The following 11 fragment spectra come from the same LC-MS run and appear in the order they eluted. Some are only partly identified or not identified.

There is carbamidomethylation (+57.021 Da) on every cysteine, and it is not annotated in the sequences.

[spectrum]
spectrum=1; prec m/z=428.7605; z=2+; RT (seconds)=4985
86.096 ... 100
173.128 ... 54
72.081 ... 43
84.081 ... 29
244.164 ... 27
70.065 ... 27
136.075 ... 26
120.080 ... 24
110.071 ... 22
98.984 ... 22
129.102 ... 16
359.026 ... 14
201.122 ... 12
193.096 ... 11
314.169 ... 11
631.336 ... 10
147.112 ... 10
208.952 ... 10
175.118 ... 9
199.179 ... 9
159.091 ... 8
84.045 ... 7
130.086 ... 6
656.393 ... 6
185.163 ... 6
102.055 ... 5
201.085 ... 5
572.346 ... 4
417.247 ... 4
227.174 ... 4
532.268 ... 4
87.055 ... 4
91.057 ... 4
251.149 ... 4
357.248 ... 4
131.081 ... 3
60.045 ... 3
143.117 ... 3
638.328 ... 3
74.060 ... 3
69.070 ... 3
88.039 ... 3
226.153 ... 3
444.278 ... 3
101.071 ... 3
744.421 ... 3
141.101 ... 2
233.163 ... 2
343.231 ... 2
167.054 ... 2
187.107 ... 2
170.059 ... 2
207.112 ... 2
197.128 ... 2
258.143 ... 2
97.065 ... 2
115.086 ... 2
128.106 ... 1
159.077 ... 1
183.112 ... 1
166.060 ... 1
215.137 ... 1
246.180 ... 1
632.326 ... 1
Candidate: SIAELVPK
Confidence in the match: 0.55
Also possible: SIVP(ox)TPVK (0.05); none of these (0.40)
Another sequence also explains some of the peaks.
Peak assignments, taking the likeliest candidate: 60.045 (a1) | 70.065 (P immonium) | 72.081 (V immonium) | 84.045 (E-H2O immonium) | 84.081 (K-NH3 immonium) | 86.096 (L/I immonium) | 102.055 (E immonium) | 129.102 (y1-H2O) | 130.086 (y1-NH3) | 147.112 (y1) | 173.128 (a2) | 183.112 (b2-H2O) | 197.128 (internal VP) | 201.085 (internal AE) | 201.122 (b2) | 226.153 (y2-H2O) | 244.164 (y2) | 314.169 (internal IAE) | 343.231 (y3) | 656.393 (y6)

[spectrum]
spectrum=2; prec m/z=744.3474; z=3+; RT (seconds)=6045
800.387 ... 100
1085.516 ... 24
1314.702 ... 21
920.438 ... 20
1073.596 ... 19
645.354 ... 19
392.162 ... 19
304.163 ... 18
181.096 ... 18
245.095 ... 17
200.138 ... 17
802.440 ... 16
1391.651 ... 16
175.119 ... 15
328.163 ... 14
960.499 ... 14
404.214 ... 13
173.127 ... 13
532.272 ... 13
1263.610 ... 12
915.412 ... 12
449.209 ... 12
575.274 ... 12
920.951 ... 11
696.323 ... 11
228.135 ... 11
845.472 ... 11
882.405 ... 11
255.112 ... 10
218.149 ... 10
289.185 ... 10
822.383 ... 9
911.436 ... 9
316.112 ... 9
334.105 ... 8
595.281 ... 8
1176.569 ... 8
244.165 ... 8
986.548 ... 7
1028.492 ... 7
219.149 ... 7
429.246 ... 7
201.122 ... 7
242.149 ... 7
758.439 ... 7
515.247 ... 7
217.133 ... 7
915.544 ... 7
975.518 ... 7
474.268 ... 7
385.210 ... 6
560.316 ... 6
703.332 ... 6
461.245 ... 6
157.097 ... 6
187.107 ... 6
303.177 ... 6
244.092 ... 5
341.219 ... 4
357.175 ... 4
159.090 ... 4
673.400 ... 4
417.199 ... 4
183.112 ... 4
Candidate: M(ox)PFPVN(deam)HGASSEDSLLQDAAK
Confidence in the match: 0.90
Also possible: n/a
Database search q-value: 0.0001
Order taken from the database: M1-P2, P4-V5, N6-H7, G8-A9, S11-E12, A20-K21
Peak assignments: 181.096 (b2-CH4SO) | 200.138 (y2-H2O) | 201.122 (y2-NH3) | 218.149 (y2) | 245.095 (b2) | 289.185 (y3) | 328.163 (b3-CH4SO) | 357.175 (internal LQD) | 392.162 (b3) | 404.214 (y4) | 515.247 (y5-NH3) | 532.272 (y5) | 645.354 (y6) | 758.439 (y7) | 822.383 (y16^2+) | 845.472 (y8) | 911.436 (y18-H2O^2+) | 920.438 (y18^2+) | 960.499 (y9) | 1176.569 (y11) | 1263.610 (y12) | 1391.651 (y14)

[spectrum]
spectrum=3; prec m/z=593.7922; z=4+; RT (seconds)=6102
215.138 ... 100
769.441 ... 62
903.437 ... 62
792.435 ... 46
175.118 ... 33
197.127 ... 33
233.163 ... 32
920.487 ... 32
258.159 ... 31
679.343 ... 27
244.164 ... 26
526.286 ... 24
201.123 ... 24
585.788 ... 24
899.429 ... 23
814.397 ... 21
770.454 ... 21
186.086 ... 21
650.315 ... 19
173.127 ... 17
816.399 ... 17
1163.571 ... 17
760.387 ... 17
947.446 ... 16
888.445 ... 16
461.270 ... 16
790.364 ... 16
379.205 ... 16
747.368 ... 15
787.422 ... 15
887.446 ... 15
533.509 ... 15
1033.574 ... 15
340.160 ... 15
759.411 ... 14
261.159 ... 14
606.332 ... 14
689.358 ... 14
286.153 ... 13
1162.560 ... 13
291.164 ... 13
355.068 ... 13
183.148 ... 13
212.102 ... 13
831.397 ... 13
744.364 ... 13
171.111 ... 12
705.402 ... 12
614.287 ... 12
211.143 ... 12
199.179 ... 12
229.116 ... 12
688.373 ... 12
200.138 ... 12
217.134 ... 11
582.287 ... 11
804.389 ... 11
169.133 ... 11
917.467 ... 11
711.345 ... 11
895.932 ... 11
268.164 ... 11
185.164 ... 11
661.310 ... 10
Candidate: EIPGGQYTNLHFQAHSMGLGSK
Confidence in the match: 0.90
Also possible: n/a
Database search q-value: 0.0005
Specificity: one end was not made by the enzyme
Order taken from the database: E1-Q6, T8-L10, F12-Q13, S16-M17, G18-L19, G20-K22
Peak assignments: 212.102 (internal PGG) | 215.138 (a2) | 268.164 (internal IPG) | 291.164 (y3) | 340.160 (internal PGGQ) | 461.270 (y5) | 582.287 (b6) | 650.315 (y12^2+) | 679.343 (y7) | 814.397 (y15^2+) | 816.399 (y8) | 887.446 (y9) | 888.445 (y9 isotope) | 895.932 (y16^2+) | 947.446 (b17-H2O^2+) | 1162.560 (y11) | 1163.571 (y11 isotope)

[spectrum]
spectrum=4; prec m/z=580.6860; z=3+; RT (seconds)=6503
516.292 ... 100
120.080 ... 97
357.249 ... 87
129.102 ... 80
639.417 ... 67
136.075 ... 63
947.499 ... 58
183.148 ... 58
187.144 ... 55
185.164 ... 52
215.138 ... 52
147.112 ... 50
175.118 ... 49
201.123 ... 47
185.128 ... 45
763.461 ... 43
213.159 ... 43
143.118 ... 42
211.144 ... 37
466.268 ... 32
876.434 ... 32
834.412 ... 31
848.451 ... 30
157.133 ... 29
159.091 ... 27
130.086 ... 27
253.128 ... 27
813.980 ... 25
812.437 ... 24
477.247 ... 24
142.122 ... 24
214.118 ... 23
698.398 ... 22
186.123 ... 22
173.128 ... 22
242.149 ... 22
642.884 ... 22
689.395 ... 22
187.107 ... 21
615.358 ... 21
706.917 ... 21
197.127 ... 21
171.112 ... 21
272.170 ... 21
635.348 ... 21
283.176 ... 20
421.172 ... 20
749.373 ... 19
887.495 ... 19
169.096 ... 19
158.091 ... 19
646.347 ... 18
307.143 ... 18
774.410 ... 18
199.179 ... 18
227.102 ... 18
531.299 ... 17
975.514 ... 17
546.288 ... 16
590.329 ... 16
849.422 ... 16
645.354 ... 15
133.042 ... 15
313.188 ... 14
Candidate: LTIQGLK(me)DFAPGKPLK
Confidence in the match: 0.30
Also possible: LTIQGLKD(me)FAPGKPLK (0.05); none of these (0.65)
Same sequence; the site is what is uncertain.
Peak assignments, taking the likeliest candidate: 120.080 (F immonium) | 129.102 (y1-H2O) | 130.086 (y1-NH3) | 147.112 (y1) | 187.144 (a2) | 197.127 (b2-H2O) | 215.138 (b2) | 283.176 (internal PGK) | 357.249 (y3) | 639.417 (y6) | 642.884 (y12^2+) | 698.398 (y13-NH3^2+) | 706.917 (y13^2+) | 763.461 (y14^2+) | 813.980 (y15^2+)

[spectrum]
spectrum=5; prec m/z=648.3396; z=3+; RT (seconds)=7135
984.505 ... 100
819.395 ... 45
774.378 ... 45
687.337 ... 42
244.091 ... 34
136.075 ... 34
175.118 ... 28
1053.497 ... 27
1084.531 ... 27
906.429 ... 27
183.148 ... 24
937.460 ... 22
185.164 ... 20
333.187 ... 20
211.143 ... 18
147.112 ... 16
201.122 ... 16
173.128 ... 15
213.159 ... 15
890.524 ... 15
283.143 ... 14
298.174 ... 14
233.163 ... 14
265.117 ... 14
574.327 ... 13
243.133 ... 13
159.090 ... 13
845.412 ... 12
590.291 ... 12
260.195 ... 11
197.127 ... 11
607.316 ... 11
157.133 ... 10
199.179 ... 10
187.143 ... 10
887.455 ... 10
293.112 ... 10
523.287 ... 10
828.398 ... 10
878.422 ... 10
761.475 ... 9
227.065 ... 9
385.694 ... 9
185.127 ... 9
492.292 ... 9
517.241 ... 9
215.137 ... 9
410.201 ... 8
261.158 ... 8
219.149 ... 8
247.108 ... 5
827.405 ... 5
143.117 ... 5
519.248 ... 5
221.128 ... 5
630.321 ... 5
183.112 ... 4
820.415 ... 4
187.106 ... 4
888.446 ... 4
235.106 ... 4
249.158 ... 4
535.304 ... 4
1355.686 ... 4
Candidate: QLANITM(ox)GLPLSPAADSAR at M+1
Confidence in the match: 0.98
Also possible: n/a
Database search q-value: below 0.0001
Order taken from the database: Q1-G8, A15-D16, S17-A18
Peak assignments: 175.118 (y1) | 298.174 (internal PLS) | 333.187 (y3) | 410.201 (b4-NH3) | 519.248 (y5) | 523.287 (b5-NH3) | 590.291 (y6) | 687.337 (y7) | 774.378 (y8) | 827.405 (b8-H2O) | 828.398 (b8-NH3) | 845.412 (b8) | 887.455 (y9) | 984.505 (y10)

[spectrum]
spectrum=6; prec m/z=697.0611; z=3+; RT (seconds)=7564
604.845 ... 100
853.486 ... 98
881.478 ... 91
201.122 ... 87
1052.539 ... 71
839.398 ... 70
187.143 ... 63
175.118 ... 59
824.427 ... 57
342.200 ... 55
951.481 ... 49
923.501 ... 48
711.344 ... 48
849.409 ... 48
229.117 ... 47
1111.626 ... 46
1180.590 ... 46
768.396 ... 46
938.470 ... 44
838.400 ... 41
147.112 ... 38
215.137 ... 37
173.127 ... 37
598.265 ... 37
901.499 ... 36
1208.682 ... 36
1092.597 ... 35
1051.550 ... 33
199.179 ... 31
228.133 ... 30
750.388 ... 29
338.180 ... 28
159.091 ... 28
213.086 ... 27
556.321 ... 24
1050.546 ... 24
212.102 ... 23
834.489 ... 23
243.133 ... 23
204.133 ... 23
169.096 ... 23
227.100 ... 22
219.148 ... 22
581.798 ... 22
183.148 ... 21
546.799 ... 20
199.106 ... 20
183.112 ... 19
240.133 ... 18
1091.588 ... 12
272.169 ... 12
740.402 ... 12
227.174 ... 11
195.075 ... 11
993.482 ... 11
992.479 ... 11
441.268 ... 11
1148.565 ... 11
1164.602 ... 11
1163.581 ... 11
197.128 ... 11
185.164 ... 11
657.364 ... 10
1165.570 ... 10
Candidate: IEGRPGASLPPLNLK(fo)ELEK
Confidence in the match: 0.30
Also possible: none of these (0.70)
Peak assignments: 147.112 (y1) | 215.137 (a2) | 243.133 (b2) | 556.321 (y9^2+) | 604.845 (y10^2+) | 740.402 (a8) | 750.388 (b8-H2O) | 768.396 (b8) | 853.486 (a9) | 881.478 (b9) | 901.499 (y7) | 1111.626 (y9) | 1208.682 (y10)

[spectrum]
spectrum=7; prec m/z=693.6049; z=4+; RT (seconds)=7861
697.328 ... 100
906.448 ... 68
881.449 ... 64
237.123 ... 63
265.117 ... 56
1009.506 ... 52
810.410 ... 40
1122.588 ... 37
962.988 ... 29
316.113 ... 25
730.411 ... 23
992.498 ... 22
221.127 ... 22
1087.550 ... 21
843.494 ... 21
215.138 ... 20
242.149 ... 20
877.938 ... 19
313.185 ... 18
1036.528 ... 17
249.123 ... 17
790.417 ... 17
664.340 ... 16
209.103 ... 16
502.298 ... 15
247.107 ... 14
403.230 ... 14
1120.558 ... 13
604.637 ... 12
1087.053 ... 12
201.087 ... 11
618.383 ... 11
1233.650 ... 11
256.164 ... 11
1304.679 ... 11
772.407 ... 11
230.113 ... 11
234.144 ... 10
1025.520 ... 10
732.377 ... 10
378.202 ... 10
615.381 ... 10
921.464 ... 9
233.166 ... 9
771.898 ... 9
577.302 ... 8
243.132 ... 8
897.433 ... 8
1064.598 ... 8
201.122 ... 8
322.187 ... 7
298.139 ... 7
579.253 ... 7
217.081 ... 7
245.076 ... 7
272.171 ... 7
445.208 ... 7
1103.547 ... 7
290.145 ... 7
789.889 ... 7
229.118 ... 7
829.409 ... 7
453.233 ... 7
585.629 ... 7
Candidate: LAAEDVTFIGPDTHAIQAMGDK(me)IESK
Confidence in the match: 0.70
Also possible: LAAEDVTFIGPDTHAIQAMGDKIE(me)SK (0.15); none of these (0.15)
Same sequence; the site is what is uncertain.
Peak assignments, taking the likeliest candidate: 234.144 (y2) | 256.164 (b3) | 313.185 (internal AIQ) | 316.113 (internal AED) | 322.187 (internal HAI) | 585.629 (y16^3+) | 604.637 (y17^3+) | 618.383 (y5) | 771.898 (y14^2+) | 772.407 (y7-H2O) | 790.417 (y7) | 829.409 (y15^2+) | 877.938 (y16^2+) | 881.449 (b17-H2O^2+) | 897.433 (y17-H2O^2+) | 906.448 (y17^2+) | 921.464 (y8) | 962.988 (y18^2+) | 992.498 (y9) | 1036.528 (y19^2+) | 1087.053 (y20^2+) | 1087.550 (y20^2+ isotope) | 1103.547 (y10-NH3) | 1120.558 (y10) | 1233.650 (y11) | 1304.679 (y12)

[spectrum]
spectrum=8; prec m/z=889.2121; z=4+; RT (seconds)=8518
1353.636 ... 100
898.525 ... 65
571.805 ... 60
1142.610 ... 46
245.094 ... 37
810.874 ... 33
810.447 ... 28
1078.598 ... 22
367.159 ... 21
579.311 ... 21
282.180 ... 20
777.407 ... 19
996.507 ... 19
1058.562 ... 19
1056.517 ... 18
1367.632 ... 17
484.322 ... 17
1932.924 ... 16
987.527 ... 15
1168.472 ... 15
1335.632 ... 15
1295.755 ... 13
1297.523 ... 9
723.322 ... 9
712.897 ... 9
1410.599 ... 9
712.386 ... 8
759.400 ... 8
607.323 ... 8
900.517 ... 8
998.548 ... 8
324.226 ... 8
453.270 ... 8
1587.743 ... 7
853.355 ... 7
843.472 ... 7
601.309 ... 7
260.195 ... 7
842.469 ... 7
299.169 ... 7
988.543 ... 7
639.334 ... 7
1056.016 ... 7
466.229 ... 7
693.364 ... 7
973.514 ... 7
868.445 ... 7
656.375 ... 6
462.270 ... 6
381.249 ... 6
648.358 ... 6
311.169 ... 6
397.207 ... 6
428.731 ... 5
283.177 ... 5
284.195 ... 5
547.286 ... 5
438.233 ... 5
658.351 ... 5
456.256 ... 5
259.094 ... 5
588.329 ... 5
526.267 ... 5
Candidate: EAVRPSAVGEGQGDPPGDVLPTPLAPM(ox)PLAEVELK at M+1
Confidence in the match: 0.85
Also possible: none of these (0.15)
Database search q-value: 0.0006
Order taken from the database: E1-R4, P5-V8, G9-E10, G11-D14, P15-T22, P23-L24, P26-M27, P28-E33, L34-K35
Peak assignments: 245.094 (internal PM(ox)) | 260.195 (y2) | 282.180 (internal PLA) | 367.159 (internal GDPP) | 397.207 (b8-NH3^2+) | 456.256 (b4) | 466.229 (internal PPGDV) | 526.267 (internal PLAPM(ox)) | 571.805 (y10^2+) | 579.311 (internal PPGDVL) | 607.323 (y11^2+) | 639.334 (internal PLAEVE) | 693.364 (b7-H2O) | 712.386 (y13^2+) | 810.447 (b8) | 898.525 (y8) | 996.507 (b10) | 1056.517 (b22-H2O^2+) | 1142.610 (y10) | 1335.632 (b14-H2O) | 1353.636 (b14) | 1587.743 (b17-NH3)

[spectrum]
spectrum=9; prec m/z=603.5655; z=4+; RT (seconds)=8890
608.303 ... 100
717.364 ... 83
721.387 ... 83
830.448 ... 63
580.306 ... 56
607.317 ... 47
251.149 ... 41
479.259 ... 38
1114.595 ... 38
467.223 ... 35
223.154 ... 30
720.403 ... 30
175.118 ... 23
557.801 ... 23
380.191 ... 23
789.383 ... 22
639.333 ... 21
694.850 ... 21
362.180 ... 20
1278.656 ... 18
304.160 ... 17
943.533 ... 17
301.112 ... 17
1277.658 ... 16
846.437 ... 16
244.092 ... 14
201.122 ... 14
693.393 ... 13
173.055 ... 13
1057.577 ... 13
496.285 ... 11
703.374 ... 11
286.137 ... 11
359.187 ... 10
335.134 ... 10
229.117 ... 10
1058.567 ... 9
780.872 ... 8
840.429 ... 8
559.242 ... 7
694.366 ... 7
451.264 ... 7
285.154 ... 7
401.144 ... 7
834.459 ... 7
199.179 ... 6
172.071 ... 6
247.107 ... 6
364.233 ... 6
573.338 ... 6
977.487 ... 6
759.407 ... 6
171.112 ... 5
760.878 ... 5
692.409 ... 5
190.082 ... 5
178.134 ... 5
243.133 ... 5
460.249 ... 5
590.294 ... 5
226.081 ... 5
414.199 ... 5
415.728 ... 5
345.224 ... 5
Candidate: HIEVQ(deam)ILGDQYGNILHLYER
Confidence in the match: 0.80
Also possible: HIEVQILGDQYGNILHLYER at M+1 (0.15)
The 1 Da shift has two readings: isotope or deamidation.
Peak assignments, taking the likeliest candidate: 171.112 (internal LG) | 172.071 (internal GN) | 173.055 (internal GD) | 175.118 (y1) | 201.122 (internal EV-CO) | 223.154 (a2) | 229.117 (internal EV) | 243.133 (internal IE) | 244.092 (internal DQ) | 251.149 (b2) | 285.154 (internal GNI) | 286.137 (internal LGD) | 301.112 (internal GDQ) | 304.160 (y2) | 335.134 (internal YGN) | 359.187 (y5^2+) | 362.180 (b3-H2O) | 364.233 (internal ILH) | 380.191 (b3) | 414.199 (internal LGDQ) | 415.728 (y6^2+) | 451.264 (a4) | 467.223 (y3) | 479.259 (b4) | 557.801 (y9^2+) | 580.306 (y4) | 590.294 (b5-H2O) | 608.303 (b5) | 639.333 (y10^2+) | 693.393 (a6) | 694.850 (y11-NH3^2+) | 717.364 (y5) | 721.387 (b6) | 760.878 (y12^2+) | 780.872 (y13-NH3^2+) | 789.383 (y13^2+) | 830.448 (y6) | 943.533 (y7) | 1057.577 (y8) | 1114.595 (y9) | 1277.658 (y10) | 1278.656 (y10 isotope)

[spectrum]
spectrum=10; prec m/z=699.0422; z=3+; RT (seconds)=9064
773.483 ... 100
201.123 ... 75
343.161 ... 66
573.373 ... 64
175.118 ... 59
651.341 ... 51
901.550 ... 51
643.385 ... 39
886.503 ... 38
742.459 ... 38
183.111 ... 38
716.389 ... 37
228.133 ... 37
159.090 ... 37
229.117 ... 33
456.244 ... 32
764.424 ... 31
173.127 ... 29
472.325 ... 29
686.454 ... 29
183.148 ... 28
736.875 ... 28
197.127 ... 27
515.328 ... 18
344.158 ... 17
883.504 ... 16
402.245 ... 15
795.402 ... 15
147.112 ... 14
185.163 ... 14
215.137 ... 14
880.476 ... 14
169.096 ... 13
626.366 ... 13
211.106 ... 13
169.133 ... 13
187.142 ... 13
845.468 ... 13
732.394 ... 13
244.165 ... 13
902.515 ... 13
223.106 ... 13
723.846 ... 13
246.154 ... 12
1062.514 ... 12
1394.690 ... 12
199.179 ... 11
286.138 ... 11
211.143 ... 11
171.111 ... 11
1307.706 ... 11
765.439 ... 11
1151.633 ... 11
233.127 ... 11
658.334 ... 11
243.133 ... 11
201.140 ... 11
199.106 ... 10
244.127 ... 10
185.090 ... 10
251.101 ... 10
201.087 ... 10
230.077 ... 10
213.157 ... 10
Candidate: LNDLLGDTTSYQSLTILAR at M+1
Confidence in the match: 0.99
Also possible: n/a
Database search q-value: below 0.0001
Order taken from the database: L1-N2, L5-T9, S10-Y11
Peak assignments: 175.118 (y1) | 211.106 (b2-NH3) | 228.133 (b2) | 246.154 (y2) | 286.138 (internal LGD) | 343.161 (b3) | 456.244 (b4) | 472.325 (y4) | 573.373 (y5) | 686.454 (y6) | 773.483 (y7) | 901.550 (y8) | 1151.633 (y10)

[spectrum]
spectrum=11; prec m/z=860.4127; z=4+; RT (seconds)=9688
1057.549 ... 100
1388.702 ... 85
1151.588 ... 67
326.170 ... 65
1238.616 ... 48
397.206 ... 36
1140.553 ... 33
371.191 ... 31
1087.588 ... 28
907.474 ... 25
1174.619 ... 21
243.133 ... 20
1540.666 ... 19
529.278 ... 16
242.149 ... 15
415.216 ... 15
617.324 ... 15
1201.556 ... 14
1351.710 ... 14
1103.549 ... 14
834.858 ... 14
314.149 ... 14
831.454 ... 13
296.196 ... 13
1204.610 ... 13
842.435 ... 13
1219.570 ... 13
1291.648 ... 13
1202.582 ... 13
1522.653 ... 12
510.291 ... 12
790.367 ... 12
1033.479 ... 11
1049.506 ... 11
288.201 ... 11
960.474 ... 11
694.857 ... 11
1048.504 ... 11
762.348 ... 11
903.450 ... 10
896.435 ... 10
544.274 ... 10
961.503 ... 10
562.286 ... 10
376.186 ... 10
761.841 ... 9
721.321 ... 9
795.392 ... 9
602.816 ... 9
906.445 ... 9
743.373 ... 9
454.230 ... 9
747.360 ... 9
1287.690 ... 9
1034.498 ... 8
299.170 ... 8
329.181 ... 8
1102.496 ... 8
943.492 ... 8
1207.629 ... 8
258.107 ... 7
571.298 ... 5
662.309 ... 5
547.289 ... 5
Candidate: SSM(ox)PAGSVTHYGYSVPLDALPSFPETLAEELR at M+1
Confidence in the match: 0.80
Also possible: SSMPAGSVTH(ox)YGYSVPLDALPSFPETLAEELR at M+1 (0.05); none of these (0.15)
Same sequence; the site is what is uncertain.
Peak assignments, taking the likeliest candidate: 258.107 (b3-CH4SO) | 288.201 (y2) | 326.170 (internal PLD) | 397.206 (internal PLDA) | 415.216 (internal ETLA) | 510.291 (internal PLDAL) | 529.278 (y9^2+) | 602.816 (y10^2+) | 617.324 (y5) | 694.857 (y12^2+) | 761.841 (b15-H2O^2+) | 762.348 (b15-H2O^2+ isotope) | 831.454 (y7) | 1057.549 (y9) | 1204.610 (y10) | 1291.648 (y11) | 1388.702 (y12) | 1522.653 (b15-H2O) | 1540.666 (b15)

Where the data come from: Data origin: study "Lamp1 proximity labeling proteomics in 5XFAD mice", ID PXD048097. The sample was prepared from Mus musculus. Sample conditions: treatment: proximity labeling with Lamp1 bait. Peptides were produced with trypsin as the protease. Fragmentation by HCD; spectra measured on Q Exactive.